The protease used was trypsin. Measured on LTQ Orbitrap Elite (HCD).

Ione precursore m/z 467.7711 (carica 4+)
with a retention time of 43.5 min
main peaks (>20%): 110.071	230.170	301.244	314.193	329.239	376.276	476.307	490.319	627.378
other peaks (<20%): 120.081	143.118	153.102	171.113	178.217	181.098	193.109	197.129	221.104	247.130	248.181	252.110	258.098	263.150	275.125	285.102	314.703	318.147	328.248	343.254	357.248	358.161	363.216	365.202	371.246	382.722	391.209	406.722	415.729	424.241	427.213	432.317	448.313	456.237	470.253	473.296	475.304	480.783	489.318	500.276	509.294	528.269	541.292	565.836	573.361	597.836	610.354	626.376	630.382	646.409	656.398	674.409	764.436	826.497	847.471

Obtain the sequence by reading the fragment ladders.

Taking the precursor at m/z 467.7711 with its charge of 4+, we get a neutral mass of 1867.055 Da.

In the y series, reading runs from the C-terminus and begins at water plus a proton (19.018):
y1 376.276: +357.258 = K(+229.16)
y2 490.319: +114.043 = N
y3 627.378: +137.059 = H
y4 764.436: +137.058 = H
Step from the final y ion to the whole peptide (MH+): 1103.63 = an unread stretch

In the b series, reading runs from the N-terminus and begins at a proton (1.007):
b1 329.239: +328.232 = V with the terminal +229.16
b2 476.307: +147.068 = F
b3 573.361: +97.054 = P
b4 674.409: +101.048 = T

Across the two ladders, b 674.409 to the complement of y 764.436: 430.22 = an unread stretch

Reading, N- to C-terminus: [+229.1629]-VFPT<gap 430.22>HHNK[+229.1629] (unresolved stretches are given as masses).

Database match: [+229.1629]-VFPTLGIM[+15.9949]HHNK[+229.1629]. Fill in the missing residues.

Gap 430.22 -> LGIM[+15.9949] (430.225)
Whole peptide: calculated 1867.054 Da, measured 1867.055.

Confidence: confident, 99%
Identified fragments:
ion	m/z
y1	376.28
y2	490.32
y3	627.38
y3 2+	314.19
y4	764.44
y4 2+	382.72
y5 2+	456.24
y7 2+	541.29
y8 2+	597.84
b1	329.24
b2	476.31
b3	573.36
b4	674.41
y2-NH3	473.30
y3-NH3	610.35
y5-CH4SO	847.47
y5-CH4SO 2+	424.24
y7-CH4SO 2+	509.29
y8-CH4SO 2+	565.84
b4-H2O	656.40
b6-H2O	826.50
a1	301.24
a2	448.31
a4	646.41
LG-CO internal	143.12
LG internal	171.11
HH-CO internal	247.13
HN internal	252.11
HH internal	275.13
M[+15.9949]H internal	285.10
GIM[+15.9949] internal	318.15
immonium H	110.07
immonium F	120.08
whole tag	230.17